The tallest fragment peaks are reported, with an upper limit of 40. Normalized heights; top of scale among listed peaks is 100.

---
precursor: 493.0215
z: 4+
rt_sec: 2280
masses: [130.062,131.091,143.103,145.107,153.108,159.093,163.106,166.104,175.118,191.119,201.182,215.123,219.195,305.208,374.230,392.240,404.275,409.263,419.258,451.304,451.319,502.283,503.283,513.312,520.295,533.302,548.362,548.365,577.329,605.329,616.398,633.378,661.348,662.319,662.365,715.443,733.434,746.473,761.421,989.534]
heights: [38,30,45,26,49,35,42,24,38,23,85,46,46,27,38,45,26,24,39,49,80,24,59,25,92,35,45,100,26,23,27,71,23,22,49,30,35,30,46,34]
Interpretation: (itraq8)-SQLLENVFADPK(itraq8), secure, 99%
PTMs: an iTRAQ 8-plex tag on the N-terminus and an iTRAQ 8-plex tag on K12
Molecular formula: C75[13C]14H145N21[15N]2O26
Calculated monoisotopic mass: 1968.1142 Da
Mass error: -29.0 ppm
Explained intensity: 34%
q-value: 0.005
Neutral mass: 1968.057 Da
Order taken from the database: E5-N6, V7-D10
Explained peaks: y(2) 548.365, b(2) 520.295, y(1) 451.319, b(3) 633.378, b(2)-NH3 503.283, b(1) 392.240, b(6) 989.534, b(4) 746.473, intact tag 305.208, b(2)-H2O 502.283

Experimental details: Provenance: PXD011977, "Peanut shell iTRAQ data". Sample origin: Arachis hypogaea. Sample details: run type: fraction series; material: shell; extract: high-pH reversed-phase peptide fraction; itraq channels: mixed treatment conditions. Protein digestion was performed with trypsin. The data come from TripleTOF 5600.